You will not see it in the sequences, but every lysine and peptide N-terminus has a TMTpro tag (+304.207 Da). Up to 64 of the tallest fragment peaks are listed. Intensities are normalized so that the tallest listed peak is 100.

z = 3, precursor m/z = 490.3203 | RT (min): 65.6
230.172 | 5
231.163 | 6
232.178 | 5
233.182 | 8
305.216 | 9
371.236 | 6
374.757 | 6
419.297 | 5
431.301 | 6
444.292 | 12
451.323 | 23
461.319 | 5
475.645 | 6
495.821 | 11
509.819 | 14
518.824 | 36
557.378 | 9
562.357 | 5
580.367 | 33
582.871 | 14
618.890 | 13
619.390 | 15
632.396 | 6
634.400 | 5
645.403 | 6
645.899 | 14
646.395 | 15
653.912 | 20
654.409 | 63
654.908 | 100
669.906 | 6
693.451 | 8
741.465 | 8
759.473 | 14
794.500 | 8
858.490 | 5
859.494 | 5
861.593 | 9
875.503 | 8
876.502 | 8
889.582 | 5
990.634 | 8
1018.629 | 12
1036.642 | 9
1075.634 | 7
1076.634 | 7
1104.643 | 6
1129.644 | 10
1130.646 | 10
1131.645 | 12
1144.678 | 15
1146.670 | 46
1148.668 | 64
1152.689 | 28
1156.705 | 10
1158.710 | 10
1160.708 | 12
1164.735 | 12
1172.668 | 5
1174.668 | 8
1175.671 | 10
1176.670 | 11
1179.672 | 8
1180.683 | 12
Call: RLTTIEK - 0.65 / RITTLEK - 0.35
The I/L forms fit the peaks equally well.
Measured neutral mass: 1467.939 Da
Peak labels (best match):
| m/z | ion |
|---|---|
| 231.163 | b1^2 |
| 305.216 | cleaved tag |
| 451.323 | y1 |
| 461.319 | b1 |
| 509.819 | b6^2 |
| 557.378 | b2-NH3 |
| 562.357 | y2-H2O |
| 580.367 | y2 |
| 693.451 | y3 |
| 759.473 | b4-NH3 |
| 794.500 | y4 |
| 861.593 | a5 |
| 889.582 | b5 |
| 990.634 | a6 |
| 1018.629 | b6 |

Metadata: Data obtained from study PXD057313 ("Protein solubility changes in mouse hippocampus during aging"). The sample under study is from Mus musculus. Conditions of this sample: run type: fraction series; material: hippocampus; fraction: 9. Proteolytic enzyme: trypsin. Mass spectrometer Orbitrap Exploris 480, fragmentation HCD.